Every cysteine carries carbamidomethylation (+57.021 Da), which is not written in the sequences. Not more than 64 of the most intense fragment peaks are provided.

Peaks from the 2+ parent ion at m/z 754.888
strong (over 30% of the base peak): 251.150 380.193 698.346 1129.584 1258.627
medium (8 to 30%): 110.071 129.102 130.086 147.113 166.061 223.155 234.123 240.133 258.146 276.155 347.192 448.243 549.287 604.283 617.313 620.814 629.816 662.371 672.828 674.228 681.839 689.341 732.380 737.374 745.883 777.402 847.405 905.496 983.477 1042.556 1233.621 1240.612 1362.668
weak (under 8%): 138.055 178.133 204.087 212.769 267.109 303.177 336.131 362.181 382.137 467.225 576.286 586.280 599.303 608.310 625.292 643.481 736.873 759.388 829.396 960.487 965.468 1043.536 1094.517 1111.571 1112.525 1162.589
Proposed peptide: LHESHKDLTTAEK (confidence 99%)
PTMs: none
Formula: C64H105N19O23
Calculated mass: 1507.7631 Da
Matched intensity: 82%
Bonds covered: 12 of 12
Protein: Solute carrier family 12 member 1 (Slc12a1, P55014)
Residues: 996-1008
Taxon: Mus musculus
Measured neutral mass: 1507.761 Da
Residues the ladder does not order: none
Peak assignments: 147.113 y1 +K | 276.155 y2 +E | 347.192 y3 +A | 448.243 y4 +T | 549.287 y5 +T | 662.371 y6 +L | 777.402 y7 +D | 905.496 y8 +K | 1042.556 y9 +H | 1129.584 y10 +S | 1258.627 y11 +E | 629.816 y11^2+ | 698.346 y12^2+ +H | 251.150 b2 +LH | 380.193 b3 +E | 467.225 b4 +S | 604.283 b5 +H | 732.380 b6 +K | 847.405 b7 +D | 960.487 b8 +L | 1162.589 b10 +TT | 1233.621 b11 +A | 617.313 b11^2+ | 1362.668 b12 +E | 681.839 b12^2+ | 129.102 y1-18 | 130.086 y1-17 | 258.146 y2-18 | 759.388 y7-18 | 1111.571 y10-18 | 1240.612 y11-18 | 620.814 y11-18^2+ | 689.341 y12-18^2+ | 362.181 b3-18 | 829.396 b7-18 | 1043.536 b9-18 | 608.310 b11-18^2+ | 672.828 b12-18^2+ | 223.155 a2 | 576.286 a5 | 745.883 precursor-18^2+ | 267.109 int HE | 110.071 immonium H

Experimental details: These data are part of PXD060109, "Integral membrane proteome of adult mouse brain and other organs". Source species: Mus musculus. The sample: genotype: wild type; material: kidney; extract: integral membrane fraction (carbonate-extracted); time: adult. The digesting enzyme was trypsin.